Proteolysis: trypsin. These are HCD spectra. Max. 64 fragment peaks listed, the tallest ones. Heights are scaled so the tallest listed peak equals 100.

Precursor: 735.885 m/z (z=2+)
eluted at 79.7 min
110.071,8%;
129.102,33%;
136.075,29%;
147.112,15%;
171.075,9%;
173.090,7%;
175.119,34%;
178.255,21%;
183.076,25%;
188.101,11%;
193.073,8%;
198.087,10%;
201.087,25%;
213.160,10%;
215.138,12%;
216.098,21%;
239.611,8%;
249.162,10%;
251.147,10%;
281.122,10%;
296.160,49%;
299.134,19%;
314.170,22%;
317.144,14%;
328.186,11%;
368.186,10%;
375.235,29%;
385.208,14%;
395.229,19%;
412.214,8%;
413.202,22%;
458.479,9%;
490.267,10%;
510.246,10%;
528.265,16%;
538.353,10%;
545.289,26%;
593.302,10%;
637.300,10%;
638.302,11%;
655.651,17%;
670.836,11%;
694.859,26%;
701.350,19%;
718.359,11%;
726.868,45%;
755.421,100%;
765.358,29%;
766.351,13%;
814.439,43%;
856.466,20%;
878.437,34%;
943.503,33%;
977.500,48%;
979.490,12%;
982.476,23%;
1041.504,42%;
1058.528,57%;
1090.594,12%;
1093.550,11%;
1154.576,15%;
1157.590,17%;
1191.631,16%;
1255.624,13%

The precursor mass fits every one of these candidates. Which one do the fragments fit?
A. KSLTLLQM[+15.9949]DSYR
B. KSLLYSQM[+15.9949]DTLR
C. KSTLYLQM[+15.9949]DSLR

KSTLYLQM[+15.9949]DSLR, listed as C. How many b and y ions does each candidate match? 3 for A, 2 for B and 9 for C.

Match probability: 99%
Annotated peaks:
136.075 → immonium Y
175.119 → y1
375.235 → y3
490.267 → y4
637.300 → y5
726.868 → precursor-H2O²⁺
765.358 → y6
814.439 → y7-CH4SO
878.437 → y7
977.500 → y8-CH4SO
1041.504 → y8
1090.594 → y9-CH4SO
1154.576 → y9
1191.631 → y10-CH4SO
1255.624 → y10